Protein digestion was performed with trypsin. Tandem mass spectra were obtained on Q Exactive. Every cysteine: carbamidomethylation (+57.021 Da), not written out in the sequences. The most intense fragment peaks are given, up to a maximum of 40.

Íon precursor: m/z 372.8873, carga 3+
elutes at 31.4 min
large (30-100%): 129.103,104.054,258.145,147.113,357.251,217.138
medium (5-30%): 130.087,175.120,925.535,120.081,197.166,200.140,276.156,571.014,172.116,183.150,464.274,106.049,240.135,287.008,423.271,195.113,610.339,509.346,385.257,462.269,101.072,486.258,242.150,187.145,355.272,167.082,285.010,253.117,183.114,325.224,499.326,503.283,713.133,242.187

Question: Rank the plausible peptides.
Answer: KILQMNIEK 0.99

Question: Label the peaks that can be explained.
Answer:
immonium Q	101.07
immonium M	104.05
y1-H2O	129.10
y1-NH3	130.09
y1	147.11
b2	242.19
y2-H2O	258.15
y2	276.16
b3	355.27
y4-NH3	486.26
y4	503.28

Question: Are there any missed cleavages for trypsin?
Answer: 1, C-terminal to K1.

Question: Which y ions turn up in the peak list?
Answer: y1, y2 and y4.